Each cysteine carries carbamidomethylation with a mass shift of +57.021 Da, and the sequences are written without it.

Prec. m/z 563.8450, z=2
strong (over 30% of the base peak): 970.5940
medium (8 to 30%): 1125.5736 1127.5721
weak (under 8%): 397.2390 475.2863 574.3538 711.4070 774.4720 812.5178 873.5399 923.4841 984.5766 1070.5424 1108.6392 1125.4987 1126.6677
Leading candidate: GVPVK(lac)VTNIK
Posterior probability: 75%
Peak labels: 970.59 is y8 | 774.47 is y6 | 873.54 is y7 | 574.35 is y5 | 475.29 is y4 | 711.41 is int. PVK(lac)VTN

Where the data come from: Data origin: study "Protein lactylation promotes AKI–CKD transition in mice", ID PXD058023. Biological source: Mus musculus. Recorded for this sample: material: kidney. The protein sample was treated with trypsin for digestion. Note that the instrument was timsTOF Pro. Processing: isotope clusters collapsed and converted to charge 1; other peaks left as measured.